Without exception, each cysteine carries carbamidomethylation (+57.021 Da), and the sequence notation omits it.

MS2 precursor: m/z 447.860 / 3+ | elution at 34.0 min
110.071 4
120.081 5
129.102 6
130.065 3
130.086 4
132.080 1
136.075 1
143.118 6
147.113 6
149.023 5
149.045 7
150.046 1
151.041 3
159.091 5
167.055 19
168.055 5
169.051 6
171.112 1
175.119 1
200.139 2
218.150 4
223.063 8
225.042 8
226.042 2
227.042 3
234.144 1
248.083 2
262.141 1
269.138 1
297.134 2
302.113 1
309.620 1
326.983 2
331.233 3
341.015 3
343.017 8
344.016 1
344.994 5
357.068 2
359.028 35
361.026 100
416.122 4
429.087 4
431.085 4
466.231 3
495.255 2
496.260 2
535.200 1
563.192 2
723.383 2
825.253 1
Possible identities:
  M[+31.9898]DHFM[+15.9949]DWLAK (prob. 0.35)
Neutral mass: 1340.558 Da
Interpreted peaks: y1 147.113, y2 218.150, y3 331.233, b3 416.122, b4 563.192, b6 825.253, y1-H2O 129.102, y1-NH3 130.086, y2-H2O 200.139, a4 535.200, immonium H 110.071, immonium F 120.081, immonium W 159.091

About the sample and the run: Protein digestion was performed with trypsin. Measured on Q Exactive (HCD).